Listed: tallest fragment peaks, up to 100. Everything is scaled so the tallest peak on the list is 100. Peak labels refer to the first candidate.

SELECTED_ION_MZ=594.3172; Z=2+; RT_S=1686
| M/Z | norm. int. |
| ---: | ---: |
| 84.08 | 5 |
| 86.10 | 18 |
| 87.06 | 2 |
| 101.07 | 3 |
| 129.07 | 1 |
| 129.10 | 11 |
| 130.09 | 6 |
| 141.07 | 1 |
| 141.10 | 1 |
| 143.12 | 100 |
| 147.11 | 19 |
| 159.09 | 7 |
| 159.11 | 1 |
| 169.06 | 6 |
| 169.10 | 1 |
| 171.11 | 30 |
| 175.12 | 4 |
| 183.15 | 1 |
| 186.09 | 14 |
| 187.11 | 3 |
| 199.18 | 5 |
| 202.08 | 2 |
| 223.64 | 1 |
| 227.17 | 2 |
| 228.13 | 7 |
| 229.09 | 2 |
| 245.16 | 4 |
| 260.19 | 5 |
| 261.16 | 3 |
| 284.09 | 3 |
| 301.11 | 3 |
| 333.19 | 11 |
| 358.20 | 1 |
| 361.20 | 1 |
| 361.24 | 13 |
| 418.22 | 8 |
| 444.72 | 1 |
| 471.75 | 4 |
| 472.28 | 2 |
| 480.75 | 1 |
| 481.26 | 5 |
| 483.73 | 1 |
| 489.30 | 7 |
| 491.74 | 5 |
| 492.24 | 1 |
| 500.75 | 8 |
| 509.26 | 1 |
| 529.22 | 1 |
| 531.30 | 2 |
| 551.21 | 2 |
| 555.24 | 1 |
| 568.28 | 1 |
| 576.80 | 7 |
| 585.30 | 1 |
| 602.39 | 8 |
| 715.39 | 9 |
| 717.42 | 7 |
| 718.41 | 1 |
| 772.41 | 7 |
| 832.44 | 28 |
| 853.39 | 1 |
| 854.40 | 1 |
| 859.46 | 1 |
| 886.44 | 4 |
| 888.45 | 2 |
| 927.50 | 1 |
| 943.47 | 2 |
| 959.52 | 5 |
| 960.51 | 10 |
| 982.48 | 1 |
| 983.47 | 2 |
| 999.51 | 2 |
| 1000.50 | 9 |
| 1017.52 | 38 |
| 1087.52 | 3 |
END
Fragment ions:
147.11,y1 +K
260.19,y2 +I
361.24,y3 +T
489.30,y4 +Q
602.39,y5 +L
717.42,y6 +D
832.44,y7 +D
480.75,y8++ +Q
1017.52,y9 +G
509.26,y9++
171.11,b2 +GI
228.13,b3 +G
129.10,y1-H2O
130.09,y1-NH3
472.28,y4-NH3
943.47,y8-NH3
471.75,y8-H2O++
999.51,y9-H2O
1000.50,y9-NH3
500.75,y9-NH3++
143.12,a2
186.09,int. GQ
301.11,int. GQD
84.08,imm(K-NH3)
86.10,imm(L/I)
101.07,imm(Q)
Plausible peptides:
1) GIGQDDLQTIK (99%)
Chemical formula: C50H86N14O19
Calculated monoisotopic mass: 1186.6194 Da
Mass error: +0.4 ppm
Matched intensity: 70%
Bond coverage: 9 of 10
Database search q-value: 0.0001
From protein: Phosphoglycerate mutase (PSYICH_LOCUS4495, A0A9P0CMQ4)
Species: Psylliodes chrysocephalus
Neutral mass: 1186.620 Da

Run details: The sample was obtained from Psylliodes chrysocephalus. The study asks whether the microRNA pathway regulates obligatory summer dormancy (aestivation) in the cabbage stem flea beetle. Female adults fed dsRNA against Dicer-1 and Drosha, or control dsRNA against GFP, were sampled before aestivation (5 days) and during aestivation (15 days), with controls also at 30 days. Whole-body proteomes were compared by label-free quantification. Sample details: material: whole body, adult females (pool of 4). The sample was digested using trypsin. Instrument: Q Exactive; fragmentation: HCD.